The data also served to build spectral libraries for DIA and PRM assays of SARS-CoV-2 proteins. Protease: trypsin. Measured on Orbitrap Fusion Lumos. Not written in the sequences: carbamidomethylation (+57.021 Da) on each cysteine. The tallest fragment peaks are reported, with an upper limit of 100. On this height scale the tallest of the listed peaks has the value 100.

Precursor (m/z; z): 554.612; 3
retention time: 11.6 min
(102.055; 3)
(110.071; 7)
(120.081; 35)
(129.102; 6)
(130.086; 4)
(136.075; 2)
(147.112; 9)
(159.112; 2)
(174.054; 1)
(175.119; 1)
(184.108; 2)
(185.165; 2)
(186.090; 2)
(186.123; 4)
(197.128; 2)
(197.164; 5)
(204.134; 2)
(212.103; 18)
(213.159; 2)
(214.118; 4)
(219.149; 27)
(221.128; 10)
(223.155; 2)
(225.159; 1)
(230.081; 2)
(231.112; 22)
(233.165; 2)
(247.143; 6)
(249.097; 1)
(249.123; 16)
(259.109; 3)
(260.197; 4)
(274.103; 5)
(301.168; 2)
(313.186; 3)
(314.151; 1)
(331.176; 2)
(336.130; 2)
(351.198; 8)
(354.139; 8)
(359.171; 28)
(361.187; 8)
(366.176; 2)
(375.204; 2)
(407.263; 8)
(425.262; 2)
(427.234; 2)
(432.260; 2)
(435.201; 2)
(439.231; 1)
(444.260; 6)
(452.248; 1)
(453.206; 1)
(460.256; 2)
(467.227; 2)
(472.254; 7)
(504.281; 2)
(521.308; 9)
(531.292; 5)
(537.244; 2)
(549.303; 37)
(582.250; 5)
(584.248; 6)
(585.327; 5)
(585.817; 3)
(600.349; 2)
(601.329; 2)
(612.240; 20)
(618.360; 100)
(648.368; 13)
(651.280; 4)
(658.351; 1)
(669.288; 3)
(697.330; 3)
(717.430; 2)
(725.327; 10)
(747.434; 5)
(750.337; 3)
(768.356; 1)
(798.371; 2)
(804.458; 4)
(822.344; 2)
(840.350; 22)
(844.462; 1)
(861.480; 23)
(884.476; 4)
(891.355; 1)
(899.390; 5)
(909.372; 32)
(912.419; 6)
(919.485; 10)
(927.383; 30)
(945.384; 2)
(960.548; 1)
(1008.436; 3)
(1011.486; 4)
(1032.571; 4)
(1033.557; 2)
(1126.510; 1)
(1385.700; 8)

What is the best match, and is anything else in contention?
EFSEHIDSVPNFLK
Probability: 99%

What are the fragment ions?
618.360 [y5] | 120.081 [imm F] | 927.383 [b8-H2O] | 359.171 [int(PNF)] | 840.350 [b7-H2O] | 612.240 [b5-H2O] | 212.103 [int(PN)] | 249.123 [a2] | 919.485 [y8] | 725.327 [b6-H2O] | 521.308 [y4] | 147.112 [y1] | 354.139 [int(SEH)] | 407.263 [y3] | 1385.700 [y12] | 472.254 [int(PNFL)] | 110.071 [imm H] | 129.102 [y1-H2O] | 260.197 [y2] | 130.086 [y1-NH3] | 1032.571 [y9] | 804.458 [y7] | 259.109 [b2-H2O] | 102.055 [a1] | 504.281 [y4-NH3] | 184.108 [int(PN-CO)] | 601.329 [y5-NH3] | 717.430 [y6] | 197.128 [int(VP)] | 336.130 [int(SEH-H2O)] | 204.134 [y3^2] | 467.227 [int(SEHI)] | 945.384 [b8] | 375.204 [int(NFL)] | 366.176 [int(HID)] | 301.168 [y5-NH3^2] | 453.206 [int(HIDS)]